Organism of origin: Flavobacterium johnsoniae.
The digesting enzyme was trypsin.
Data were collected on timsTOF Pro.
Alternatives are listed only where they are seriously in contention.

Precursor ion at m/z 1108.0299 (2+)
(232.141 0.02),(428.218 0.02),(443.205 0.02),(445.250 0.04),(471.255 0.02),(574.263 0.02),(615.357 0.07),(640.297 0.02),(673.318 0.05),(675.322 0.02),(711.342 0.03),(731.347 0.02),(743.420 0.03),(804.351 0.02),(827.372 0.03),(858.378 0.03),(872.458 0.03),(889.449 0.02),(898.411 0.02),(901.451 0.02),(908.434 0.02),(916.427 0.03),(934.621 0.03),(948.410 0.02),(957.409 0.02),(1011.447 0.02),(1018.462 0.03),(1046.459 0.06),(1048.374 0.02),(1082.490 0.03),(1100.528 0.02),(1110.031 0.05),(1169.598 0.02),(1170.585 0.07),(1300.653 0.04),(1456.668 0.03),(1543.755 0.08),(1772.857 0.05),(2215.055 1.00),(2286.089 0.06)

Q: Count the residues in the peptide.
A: 21 amino acid residues.

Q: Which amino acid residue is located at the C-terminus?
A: R (arginine).

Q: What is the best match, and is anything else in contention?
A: IDDVMVGNAMPEAEQGLNVGR
Match confidence: high
Could also be: none

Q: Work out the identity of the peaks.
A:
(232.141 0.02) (y_2),(428.218 0.02) (y_4-NH3),(443.205 0.02) (b_4),(445.250 0.04) (y_4),(471.255 0.02) (unassigned),(574.263 0.02) (b_5),(615.357 0.07) (y_6),(640.297 0.02) (unassigned),(673.318 0.05) (b_6),(675.322 0.02) (unassigned),(711.342 0.03) (unassigned),(731.347 0.02) (unassigned),(743.420 0.03) (y_7),(804.351 0.02) (unassigned),(827.372 0.03) (b_8-NH3),(858.378 0.03) (unassigned),(872.458 0.03) (y_8),(889.449 0.02) (unassigned),(898.411 0.02) (b_9-NH3),(901.451 0.02) (unassigned),(908.434 0.02) (unassigned),(916.427 0.03) (unassigned),(934.621 0.03) (unassigned),(948.410 0.02) (unassigned),(957.409 0.02) (unassigned),(1011.447 0.02) (unassigned),(1018.462 0.03) (unassigned),(1046.459 0.06) (b_10),(1048.374 0.02) (unassigned),(1082.490 0.03) (unassigned),(1100.528 0.02) (unassigned),(1110.031 0.05) (unassigned),(1169.598 0.02) (y_11),(1170.585 0.07) (unassigned),(1300.653 0.04) (y_12),(1456.668 0.03) (unassigned),(1543.755 0.08) (unassigned),(1772.857 0.05) (y_17),(2215.055 1.00) (p),(2286.089 0.06) (unassigned)